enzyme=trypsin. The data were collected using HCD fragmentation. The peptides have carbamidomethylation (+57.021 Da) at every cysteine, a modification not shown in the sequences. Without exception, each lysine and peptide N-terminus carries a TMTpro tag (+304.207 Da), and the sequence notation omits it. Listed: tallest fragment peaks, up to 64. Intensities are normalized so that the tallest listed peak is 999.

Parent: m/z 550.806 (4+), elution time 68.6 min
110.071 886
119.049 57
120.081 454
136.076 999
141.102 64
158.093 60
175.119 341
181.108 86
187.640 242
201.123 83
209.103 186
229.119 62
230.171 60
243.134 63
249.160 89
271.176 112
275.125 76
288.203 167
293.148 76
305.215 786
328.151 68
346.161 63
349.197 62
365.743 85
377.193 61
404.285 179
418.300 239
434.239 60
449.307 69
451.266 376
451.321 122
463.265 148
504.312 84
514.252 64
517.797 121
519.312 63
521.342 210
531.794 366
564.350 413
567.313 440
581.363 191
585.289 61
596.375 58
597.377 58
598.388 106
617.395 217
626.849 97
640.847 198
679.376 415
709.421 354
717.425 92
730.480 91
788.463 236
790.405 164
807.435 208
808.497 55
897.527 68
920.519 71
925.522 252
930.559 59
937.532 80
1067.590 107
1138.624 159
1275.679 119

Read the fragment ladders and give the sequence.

A precursor at m/z 550.806 with charge 4+ means a neutral mass of 2199.195 Da.

Stepping through the y ions from the C-terminus, beginning from water plus a proton (19.018):
y1 175.119: +156.101 = R
y2 288.203: +113.084 = L/I
y3 451.266: +163.063 = Y
y4 564.350: +113.084 = L/I
y5 679.376: +115.026 = D
y6 807.435: +128.059 = Q
y7 920.519: +113.084 = L/I
y8 1067.590: +147.071 = F
y9 1138.624: +71.034 = A
y10 1275.679: +137.055 = H
From the last y ion up to MH+: 924.52 = a gap, left open

b ions read from the N-terminal end; the starting point is a proton (1.007):
b? 717.425: +716.418 = a gap, left open
b? 788.463: +71.038 = A
b? 925.522: +137.059 = H

From these steps alone: <716.418>AHHAFLQDLYLR. Any L could be I.

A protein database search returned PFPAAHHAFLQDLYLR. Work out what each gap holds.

716.418 = [TMTpro]-PFPA (calculated 716.418)
Calculated mass 2199.191 Da; observed 2199.195 Da.

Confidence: confident
Explained peaks:
mz,ion
110.07,Imm-H
120.08,Imm-F
136.08,Imm-Y
158.09,y_1-NH3
175.12,y_1
181.11,int(AH-CO)
201.12,int(DL-CO)
209.10,int(AH)
229.12,int(DL)
271.18,y_2-NH3
275.13,int(HH)
288.20,y_2
305.22,whole tag
346.16,int(AHH)
377.19,int(PAAH)
434.24,y_3-NH3
451.27,y_3
463.27,b_6²⁺
514.25,int(PAAHH)
521.34,a_2
531.79,b_7²⁺
564.35,y_4
567.31,b_8²⁺
585.29,int(PAAHHA)
640.85,b_9²⁺
679.38,y_5
717.43,b_4
788.46,b_5
790.41,y_6-NH3
807.44,y_6
897.53,a_6
920.52,y_7
925.52,b_6
1067.59,y_8
1138.62,y_9
1275.68,y_10